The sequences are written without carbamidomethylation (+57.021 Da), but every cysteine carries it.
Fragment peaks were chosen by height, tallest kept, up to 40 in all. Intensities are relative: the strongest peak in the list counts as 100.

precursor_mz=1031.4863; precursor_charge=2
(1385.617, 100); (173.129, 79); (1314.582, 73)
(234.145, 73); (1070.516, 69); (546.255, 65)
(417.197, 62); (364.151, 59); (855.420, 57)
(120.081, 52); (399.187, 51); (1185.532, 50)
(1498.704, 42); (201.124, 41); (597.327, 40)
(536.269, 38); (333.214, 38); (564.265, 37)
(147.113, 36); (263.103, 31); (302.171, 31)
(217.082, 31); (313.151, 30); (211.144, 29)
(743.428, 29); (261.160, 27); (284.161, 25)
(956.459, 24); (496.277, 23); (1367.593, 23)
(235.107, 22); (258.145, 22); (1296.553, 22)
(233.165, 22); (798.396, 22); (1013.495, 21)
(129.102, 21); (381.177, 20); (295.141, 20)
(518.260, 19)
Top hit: SLTDFLAEDGGTGGGSTYVSK [99%]
Chemical formula: C88H136N22O35 | Calculated monoisotopic mass: 2060.9538 Da | Mass error: +2.0 ppm | Intensity explained: 86% | Bonds covered: 17 of 20 | Protein: Eukaryotic translation initiation factor 4B (EIF4B, P23588) | Residues: 16-36 | Organism: Homo sapiens | Residues whose order the peaks leave open: S1-L2, G14-S16
Assigned peaks: 1385.617 [y15]; 173.129 [a2]; 1314.582 [y14]; 234.145 [y2]; 1070.516 [y12]; 546.255 [b5-H2O]; 417.197 [b4]; 364.151 [internal TDF]; 855.420 [y9]; 120.081 [F immonium]; 399.187 [b4-H2O]; 1185.532 [y13]; 1498.704 [y16]; 201.124 [b2]; 597.327 [y5]; 536.269 [a5]; 333.214 [y3]; 564.265 [b5]; 147.113 [y1]; 263.103 [internal DF]; 302.171 [b3]; 217.082 [internal TD]; 261.160 [internal FL]; 284.161 [b3-H2O]; 956.459 [y10]; 496.277 [y4]; 235.107 [internal DF-CO]; 233.165 [internal FL-CO]; 798.396 [y8]; 1013.495 [y11]; 129.102 [y1-H2O]

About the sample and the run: Source species: Homo sapiens. Conditions of this sample: clinical group: histologically normal; time: fetal; material: placenta; extract: basic reversed-phase peptide fractionation; method: basic reversed-phase fractionation, LTQ Orbitrap Elite; fraction: 07. Acquired with HCD fragmentation.